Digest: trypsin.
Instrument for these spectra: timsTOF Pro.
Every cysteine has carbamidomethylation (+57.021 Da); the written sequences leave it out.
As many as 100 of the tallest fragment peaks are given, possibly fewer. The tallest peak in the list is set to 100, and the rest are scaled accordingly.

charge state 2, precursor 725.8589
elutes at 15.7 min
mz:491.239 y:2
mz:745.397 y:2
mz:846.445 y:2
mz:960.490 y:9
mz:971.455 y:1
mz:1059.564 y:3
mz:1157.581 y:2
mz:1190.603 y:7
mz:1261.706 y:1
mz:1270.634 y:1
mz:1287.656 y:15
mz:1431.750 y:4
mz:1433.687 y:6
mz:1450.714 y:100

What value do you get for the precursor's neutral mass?
Using (m/z − 1.00728) × 2, the mass is 1449.703 Da.

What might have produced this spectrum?
YPMVNTNQQVTR
Probability: 0.99
Not ruled out: none in contention

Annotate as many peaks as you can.
mz,ion
745.397,y6
846.445,y7
960.490,y8
1059.564,y9
1190.603,y10
1287.656,y11
491.239,b4
1270.634,y11-NH3
1450.714,parent

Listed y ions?
y6, y7, y8, y9, y10 and y11.